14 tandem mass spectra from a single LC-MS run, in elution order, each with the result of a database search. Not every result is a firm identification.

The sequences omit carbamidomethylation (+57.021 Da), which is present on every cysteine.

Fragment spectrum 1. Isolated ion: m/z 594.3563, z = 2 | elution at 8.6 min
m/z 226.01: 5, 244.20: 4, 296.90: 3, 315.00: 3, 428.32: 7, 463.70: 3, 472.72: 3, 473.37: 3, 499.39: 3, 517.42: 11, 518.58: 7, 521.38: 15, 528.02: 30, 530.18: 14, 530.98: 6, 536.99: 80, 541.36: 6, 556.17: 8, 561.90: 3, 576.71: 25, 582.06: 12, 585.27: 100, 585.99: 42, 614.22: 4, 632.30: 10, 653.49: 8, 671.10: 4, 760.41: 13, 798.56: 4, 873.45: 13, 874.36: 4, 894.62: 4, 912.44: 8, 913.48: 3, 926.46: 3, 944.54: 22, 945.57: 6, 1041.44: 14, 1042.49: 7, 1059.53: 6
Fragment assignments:
precursor-H2O^2+: 585.27
y9^2+: 536.99
y9-H2O^2+: 528.02
y8: 944.54
b9^2+: 521.38
b9: 1041.44
y7: 873.45
y6: 760.41
y4: 517.42
y5: 632.30
b6-H2O: 653.49
b5: 556.17
b8: 912.44
b9 isotope: 1042.49
y8 isotope: 945.57
b2-H2O: 226.01
y5-H2O: 614.22
b8-H2O: 894.62
y7 isotope: 874.36
b2: 244.20
b8 isotope: 913.48
y4-H2O: 499.39
b3: 315.00
y8-H2O: 926.46
b3-H2O: 296.90
y8^2+: 472.72
Leading candidate: DKALKDKIEK, moderate, 80%; DKAIKDKIEK, very low, 20%
The sequence fits with Ile and with Leu.

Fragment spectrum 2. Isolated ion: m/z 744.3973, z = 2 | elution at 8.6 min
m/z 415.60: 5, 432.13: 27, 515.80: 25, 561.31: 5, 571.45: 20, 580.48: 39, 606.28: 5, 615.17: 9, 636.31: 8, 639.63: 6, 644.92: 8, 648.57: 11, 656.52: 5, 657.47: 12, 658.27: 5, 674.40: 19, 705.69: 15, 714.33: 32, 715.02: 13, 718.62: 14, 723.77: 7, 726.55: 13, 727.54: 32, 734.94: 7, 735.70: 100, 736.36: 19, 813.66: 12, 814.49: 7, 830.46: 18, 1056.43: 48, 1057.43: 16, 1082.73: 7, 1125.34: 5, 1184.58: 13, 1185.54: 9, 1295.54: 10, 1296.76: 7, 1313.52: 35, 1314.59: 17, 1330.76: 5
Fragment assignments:
precursor-H2O^2+: 735.70
b9: 1056.43
y9^2+: 580.48
b11: 1313.52
y3: 432.13
y8^2+: 515.80
y9-H2O^2+: 571.45
y5: 674.40
y6: 830.46
b11 isotope: 1314.59
b9 isotope: 1057.43
b10: 1184.58
b11^2+ or y5-NH3: 657.47
b11-H2O: 1295.54
b10 isotope: 1185.54
y10^2+: 644.92
y4: 561.31
y6^2+: 415.60
Leading candidate: AKEEAERLEKER, very high, 99%
Calculated mass: 1486.7740 Da; Organism: Homo sapiens

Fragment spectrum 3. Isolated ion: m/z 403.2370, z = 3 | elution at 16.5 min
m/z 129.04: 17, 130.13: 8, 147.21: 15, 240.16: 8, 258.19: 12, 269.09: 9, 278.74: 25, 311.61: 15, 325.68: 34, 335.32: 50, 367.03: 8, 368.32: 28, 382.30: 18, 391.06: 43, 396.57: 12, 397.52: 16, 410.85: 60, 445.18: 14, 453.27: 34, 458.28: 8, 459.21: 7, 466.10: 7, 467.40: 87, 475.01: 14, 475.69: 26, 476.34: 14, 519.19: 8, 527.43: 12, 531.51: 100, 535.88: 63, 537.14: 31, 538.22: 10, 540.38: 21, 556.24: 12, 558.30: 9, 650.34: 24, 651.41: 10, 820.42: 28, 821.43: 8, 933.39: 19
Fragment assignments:
b10^2+: 531.51
b9^2+: 467.40
y10^2+: 535.88
b8^2+: 410.85
b4-NH3: 391.06
b6^2+: 325.68
b5: 537.14
b8: 820.42
b6: 650.34
b9: 933.39
b7^2+: 382.30
y1-H2O: 129.04
precursor-H2O^3+: 397.52
y1: 147.21
y4: 445.18
y2-NH3: 258.19
b5 isotope: 538.22
b6 isotope: 651.41
y5: 558.30
b5^2+: 269.09
b8 isotope: 821.43
b9-H2O^2+: 458.28
b5-H2O: 519.19
Leading candidate: HGRGEIIGIQK, very high, 99%
Calculated mass: 1206.6833 Da; Organism: Homo sapiens

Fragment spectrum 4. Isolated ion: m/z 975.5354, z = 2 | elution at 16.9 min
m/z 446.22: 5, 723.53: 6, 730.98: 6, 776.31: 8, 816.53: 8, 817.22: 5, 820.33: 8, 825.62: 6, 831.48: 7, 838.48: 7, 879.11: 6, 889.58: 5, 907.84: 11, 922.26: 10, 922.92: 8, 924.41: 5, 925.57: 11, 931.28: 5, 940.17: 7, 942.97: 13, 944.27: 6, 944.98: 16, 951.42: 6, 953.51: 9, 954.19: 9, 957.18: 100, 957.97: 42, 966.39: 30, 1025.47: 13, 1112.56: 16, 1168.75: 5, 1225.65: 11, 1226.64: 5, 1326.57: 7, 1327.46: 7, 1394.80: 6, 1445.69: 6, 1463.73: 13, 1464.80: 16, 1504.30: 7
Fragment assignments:
precursor-H2O^2+: 966.39
y11: 1112.56
y10: 1025.47
y14: 1463.73
y12: 1225.65
b9: 925.57
b8-H2O: 820.33
y16-H2O^2+: 816.53
y13: 1326.57
y8: 831.48
b8: 838.48
y13 isotope: 1327.46
y9-NH3: 951.42
y16^2+: 825.62
y14-H2O^2+: 723.53
y14-H2O: 1445.69
y12 isotope: 1226.64
y4: 446.22
Leading candidate: TKASVHTLSGHTNAVATVR, high, 90%
Calculated mass: 1949.0443 Da; Organism: Homo sapiens

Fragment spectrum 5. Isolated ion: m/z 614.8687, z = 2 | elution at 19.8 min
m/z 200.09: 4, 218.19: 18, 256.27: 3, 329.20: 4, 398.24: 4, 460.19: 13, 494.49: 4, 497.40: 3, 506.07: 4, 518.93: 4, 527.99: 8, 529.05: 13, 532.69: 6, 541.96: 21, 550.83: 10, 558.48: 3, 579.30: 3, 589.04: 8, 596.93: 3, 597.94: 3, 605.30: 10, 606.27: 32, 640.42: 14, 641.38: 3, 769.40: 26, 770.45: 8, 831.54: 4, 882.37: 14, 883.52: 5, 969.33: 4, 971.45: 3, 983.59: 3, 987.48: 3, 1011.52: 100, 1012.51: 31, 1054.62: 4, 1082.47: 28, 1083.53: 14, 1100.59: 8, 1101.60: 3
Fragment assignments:
b8: 1011.52
precursor-H2O^2+: 606.27
b8 isotope: 1012.51
b9: 1082.47
b6: 769.40
b9^2+: 541.96
y2: 218.19
b9 isotope: 1083.53
b7: 882.37
b5: 640.42
y4: 460.19
y5: 589.04
b6 isotope: 770.45
b7 isotope: 883.52
b3: 398.24
y7: 831.54
y2-H2O: 200.09
a9: 1054.62
y3-H2O: 329.20
y9^2+: 558.48
y8: 987.48
a8: 983.59
b5 isotope: 641.38
Leading candidate: IKRLEELEAK, very high, 98%
Calculated mass: 1227.7187 Da; Organism: Homo sapiens

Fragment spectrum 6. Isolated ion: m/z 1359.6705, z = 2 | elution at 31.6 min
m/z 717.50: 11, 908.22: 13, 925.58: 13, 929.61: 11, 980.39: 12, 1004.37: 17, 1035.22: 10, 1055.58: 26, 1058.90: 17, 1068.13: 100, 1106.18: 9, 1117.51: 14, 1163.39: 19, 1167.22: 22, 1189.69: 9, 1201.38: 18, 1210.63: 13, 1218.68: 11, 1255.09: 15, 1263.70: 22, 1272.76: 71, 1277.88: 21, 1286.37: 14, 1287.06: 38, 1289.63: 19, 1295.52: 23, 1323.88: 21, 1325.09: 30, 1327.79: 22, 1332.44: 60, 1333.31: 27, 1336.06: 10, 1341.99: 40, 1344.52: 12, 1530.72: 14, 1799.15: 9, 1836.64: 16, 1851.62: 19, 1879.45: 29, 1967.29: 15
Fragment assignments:
y20^2+: 1068.13
y24^2+: 1272.76
b25^2+: 1287.06
b11-H2O: 1055.58
y24-H2O^2+: 1263.70
y12: 1289.63
b12: 1201.38
b15: 1530.72
y10: 1117.51
b22^2+: 1106.18
Leading candidate: SSPIAQPASSFQVETASQGHSISHHK, high, 90%
Calculated mass: 2717.3158 Da; Organism: Homo sapiens

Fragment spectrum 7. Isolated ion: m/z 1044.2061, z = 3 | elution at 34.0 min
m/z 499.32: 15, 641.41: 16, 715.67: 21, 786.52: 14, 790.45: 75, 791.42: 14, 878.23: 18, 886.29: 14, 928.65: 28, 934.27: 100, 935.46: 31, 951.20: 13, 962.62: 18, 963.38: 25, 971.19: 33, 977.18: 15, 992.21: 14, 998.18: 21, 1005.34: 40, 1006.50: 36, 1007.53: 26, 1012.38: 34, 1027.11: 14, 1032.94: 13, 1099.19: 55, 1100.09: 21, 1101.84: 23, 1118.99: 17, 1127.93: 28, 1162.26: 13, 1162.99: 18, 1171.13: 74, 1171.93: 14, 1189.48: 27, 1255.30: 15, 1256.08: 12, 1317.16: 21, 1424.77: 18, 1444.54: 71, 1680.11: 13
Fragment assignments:
y10: 934.27
y8: 790.45
b26^2+: 1171.13
b32^2+: 1444.54
b24^2+: 1099.19
y11: 1005.34
b21^2+: 971.19
y10 isotope: 935.46
b25^2+: 1127.93
y13: 1189.48
y25^2+: 1101.84
b22-H2O^2+: 998.18
y30^3+: 878.23
b21-H2O^2+: 962.62
b4: 499.32
b28^2+: 1255.30
y33^3+: 992.21
y8 isotope: 791.42
b26-H2O^2+: 1162.26
Leading candidate: RKVDEGAGDSAAVASGGAQTLALAGSPAPSGHPK, high, 90%
Calculated mass: 3129.5803 Da; Organism: Homo sapiens

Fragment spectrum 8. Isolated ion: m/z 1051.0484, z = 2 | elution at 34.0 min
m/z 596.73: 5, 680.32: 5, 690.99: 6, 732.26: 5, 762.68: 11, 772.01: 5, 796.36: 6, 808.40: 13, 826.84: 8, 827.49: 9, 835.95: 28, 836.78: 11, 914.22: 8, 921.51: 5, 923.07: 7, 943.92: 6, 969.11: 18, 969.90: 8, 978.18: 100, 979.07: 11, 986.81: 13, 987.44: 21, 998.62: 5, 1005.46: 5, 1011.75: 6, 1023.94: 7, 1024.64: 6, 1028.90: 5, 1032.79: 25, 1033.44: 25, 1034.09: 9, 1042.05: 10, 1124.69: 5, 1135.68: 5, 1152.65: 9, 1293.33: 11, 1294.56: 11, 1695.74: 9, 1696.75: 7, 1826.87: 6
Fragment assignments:
b17^2+: 978.18
y14^2+: 835.95
b17-H2O^2+: 969.11
y6: 808.40
b12: 1293.33
y13^2+: 762.68
precursor-H2O^2+: 1042.05
y9: 1152.65
b15: 1695.74
b16^2+: 914.22
y14-H2O^2+: 826.84
b15 isotope: 1696.75
b16: 1826.87
y16^2+: 943.92
y8: 1024.64
y9-NH3: 1135.68
b7-NH3: 732.26
Leading candidate: LTTDFGNAEKTDRFVMKK, very high, 99%
Calculated mass: 2100.0674 Da; Organism: Homo sapiens

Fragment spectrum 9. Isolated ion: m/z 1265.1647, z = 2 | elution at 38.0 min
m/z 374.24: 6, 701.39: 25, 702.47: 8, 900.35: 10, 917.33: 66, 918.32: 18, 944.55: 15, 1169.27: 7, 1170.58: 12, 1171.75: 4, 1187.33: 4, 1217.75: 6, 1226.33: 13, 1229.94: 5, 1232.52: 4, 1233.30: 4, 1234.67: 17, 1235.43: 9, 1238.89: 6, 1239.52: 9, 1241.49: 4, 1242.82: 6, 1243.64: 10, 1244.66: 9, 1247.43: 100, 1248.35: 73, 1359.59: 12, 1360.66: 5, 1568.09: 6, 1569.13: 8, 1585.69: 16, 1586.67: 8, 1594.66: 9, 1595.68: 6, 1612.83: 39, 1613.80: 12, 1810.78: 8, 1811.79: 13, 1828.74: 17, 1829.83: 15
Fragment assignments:
b8: 917.33
y14: 1612.83
y6: 701.39
b8 isotope: 918.32
b16: 1828.74
b14: 1585.69
b16 isotope: 1829.83
y8: 944.55
b16-NH3: 1811.79
y10: 1170.58
b12: 1359.59
y14 isotope: 1613.80
b11-NH3: 1243.64
b8-NH3: 900.35
b11-NH3 isotope: 1244.66
b14 isotope: 1586.67
b16-H2O: 1810.78
y6 isotope: 702.47
y3: 374.24
b12 isotope: 1360.66
y10 isotope: 1171.75
a11: 1232.52
Leading candidate: NRFGAQQDTIEVPEKDLVDKAR, low, 60%

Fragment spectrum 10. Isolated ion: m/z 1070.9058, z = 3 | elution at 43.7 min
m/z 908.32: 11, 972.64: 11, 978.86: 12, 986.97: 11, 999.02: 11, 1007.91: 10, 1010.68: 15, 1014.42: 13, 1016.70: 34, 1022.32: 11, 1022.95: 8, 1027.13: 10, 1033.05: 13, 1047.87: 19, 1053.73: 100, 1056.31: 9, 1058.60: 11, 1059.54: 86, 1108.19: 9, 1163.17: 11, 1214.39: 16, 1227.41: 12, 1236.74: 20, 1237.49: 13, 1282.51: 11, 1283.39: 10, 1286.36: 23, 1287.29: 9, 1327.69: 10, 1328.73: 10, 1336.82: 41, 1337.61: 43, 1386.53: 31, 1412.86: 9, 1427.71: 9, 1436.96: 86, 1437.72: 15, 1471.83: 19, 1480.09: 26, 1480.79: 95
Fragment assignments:
y26^2+: 1480.79
y25^2+: 1436.96
y23^2+: 1336.82
y24^2+: 1386.53
y22^2+: 1286.36
y21^2+: 1236.74
y8: 1014.42
b22^2+: 1227.41
b21^2+ or y20-H2O^2+: 1163.17
y15^2+: 908.32
b18^2+ or y17-H2O^2+: 999.02
y16^2+: 972.64
y17^2+: 1007.91
y11: 1327.69
y11 isotope: 1328.73
Leading candidate: NHSTVTVEEAKAEKETELSLQKEQLQLK, very high, 99%
Calculated mass: 3209.6780 Da; Organism: Homo sapiens

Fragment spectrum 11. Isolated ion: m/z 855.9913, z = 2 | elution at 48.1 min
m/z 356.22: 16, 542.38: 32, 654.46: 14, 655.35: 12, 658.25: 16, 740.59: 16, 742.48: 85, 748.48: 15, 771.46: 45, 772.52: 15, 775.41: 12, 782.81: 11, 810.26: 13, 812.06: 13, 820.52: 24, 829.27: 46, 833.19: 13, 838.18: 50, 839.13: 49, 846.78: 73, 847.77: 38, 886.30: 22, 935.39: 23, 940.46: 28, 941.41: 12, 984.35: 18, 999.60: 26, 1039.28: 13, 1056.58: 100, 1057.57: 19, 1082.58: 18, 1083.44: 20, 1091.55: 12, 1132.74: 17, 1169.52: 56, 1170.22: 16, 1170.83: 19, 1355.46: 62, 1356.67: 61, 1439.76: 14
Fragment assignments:
y10: 1056.58
y13^2+: 742.48
precursor-H2O^2+: 846.78
y12: 1355.46
y11: 1169.52
y7: 771.46
b4: 542.38
b8: 940.46
y9: 999.60
y8: 886.30
y10 isotope: 1057.57
y6: 658.25
b3: 356.22
y7 isotope: 772.52
b13: 1439.76
b8 isotope: 941.41
Leading candidate: NLKWIGLDLSNGKPR, very high, 99%
Calculated mass: 1709.9577 Da; Organism: Homo sapiens

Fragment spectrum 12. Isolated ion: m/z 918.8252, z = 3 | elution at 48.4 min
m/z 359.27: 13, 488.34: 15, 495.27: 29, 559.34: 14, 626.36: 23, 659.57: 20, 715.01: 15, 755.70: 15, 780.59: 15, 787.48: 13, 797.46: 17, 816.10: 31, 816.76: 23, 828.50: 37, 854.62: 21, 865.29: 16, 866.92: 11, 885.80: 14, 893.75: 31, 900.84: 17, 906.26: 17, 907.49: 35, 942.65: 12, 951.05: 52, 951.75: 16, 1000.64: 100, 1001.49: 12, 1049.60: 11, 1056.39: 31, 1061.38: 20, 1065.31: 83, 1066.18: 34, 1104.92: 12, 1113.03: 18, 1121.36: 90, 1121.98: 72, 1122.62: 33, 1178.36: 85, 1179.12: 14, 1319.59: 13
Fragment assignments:
y19^2+: 1000.64
y21^2+: 1121.36
y22^2+: 1178.36
y20^2+: 1065.31
y18^2+: 951.05
y23^3+: 828.50
y15^2+: 816.10
y17^2+: 893.75
b5-H2O: 495.27
b6: 626.36
b8: 854.62
y9: 1061.38
y16^2+: 865.29
y4: 488.34
y14^2+: 780.59
y13-H2O^2+: 715.01
y25^3+ or y17-NH3^2+: 885.80
y7: 787.48
y3: 359.27
y24^3+: 866.92
Leading candidate: VGDKLLEVNGVALQGAEHHEAVEALR, very high, 99%
Calculated mass: 2753.4460 Da; Organism: Homo sapiens

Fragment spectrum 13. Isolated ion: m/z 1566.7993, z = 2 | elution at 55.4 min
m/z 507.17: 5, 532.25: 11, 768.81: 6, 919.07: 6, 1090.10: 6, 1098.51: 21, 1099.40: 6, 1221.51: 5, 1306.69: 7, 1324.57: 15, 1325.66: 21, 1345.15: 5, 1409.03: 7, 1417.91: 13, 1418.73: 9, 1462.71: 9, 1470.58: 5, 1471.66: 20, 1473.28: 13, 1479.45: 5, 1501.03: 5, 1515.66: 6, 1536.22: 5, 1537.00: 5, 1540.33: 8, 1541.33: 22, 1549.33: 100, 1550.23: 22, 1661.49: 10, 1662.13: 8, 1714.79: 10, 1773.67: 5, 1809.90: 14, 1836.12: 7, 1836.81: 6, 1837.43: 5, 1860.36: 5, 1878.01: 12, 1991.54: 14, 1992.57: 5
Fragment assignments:
y9: 1098.51
y12: 1471.66
y11: 1324.57
y23^2+: 1417.91
y15: 1878.01
y4: 532.25
y14: 1714.79
b14: 1661.49
y11-H2O: 1306.69
b13-NH3: 1515.66
y9 isotope: 1099.40
Leading candidate: NALKQETEVELYNEFPEPIKLDKNDR, high, 90%
Calculated mass: 3131.5775 Da; Organism: Homo sapiens

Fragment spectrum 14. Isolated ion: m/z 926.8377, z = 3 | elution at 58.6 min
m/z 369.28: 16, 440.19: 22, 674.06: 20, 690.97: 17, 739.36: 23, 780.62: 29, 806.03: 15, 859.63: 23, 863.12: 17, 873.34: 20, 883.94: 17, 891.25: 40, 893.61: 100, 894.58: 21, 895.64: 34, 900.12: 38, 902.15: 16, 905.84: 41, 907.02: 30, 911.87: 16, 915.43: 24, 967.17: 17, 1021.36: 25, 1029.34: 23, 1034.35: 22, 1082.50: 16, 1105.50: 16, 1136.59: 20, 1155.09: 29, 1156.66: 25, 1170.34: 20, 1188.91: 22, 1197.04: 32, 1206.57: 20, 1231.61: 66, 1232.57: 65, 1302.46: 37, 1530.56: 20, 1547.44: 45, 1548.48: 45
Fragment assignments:
y8: 893.61
y11: 1231.61
b14 isotope: 1548.48
b14: 1547.44
b12 or b24^2+: 1302.46
b22-H2O^2+ or b22-NH3^2+: 1197.04
b21^3+ or y7: 780.62
y21^2+: 1155.09
y9: 1021.36
y13^2+: 739.36
y4: 440.19
y18^2+: 1034.35
y8 isotope: 894.58
b21^2+: 1170.34
b14-NH3: 1530.56
y24^3+: 883.94
y3: 369.28
y19-NH3^2+ or y19-H2O^2+: 1082.50
Leading candidate: EALRAGLNCSTENMPIKINLIAPPR, high, 90%
Calculated mass: 2777.4680 Da; Organism: Homo sapiens

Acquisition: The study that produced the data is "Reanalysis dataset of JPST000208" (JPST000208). Sample from Homo sapiens. Sample details: material: cultured cells; health: colorectal cancer; mixed cell lines: SW480 (non-metastatic) and SW620 (metastatic). Protease: trypsin. The spectra were recorded on LTQ Orbitrap Velos. The fragment scans are low resolution (about ±0.5 m/z).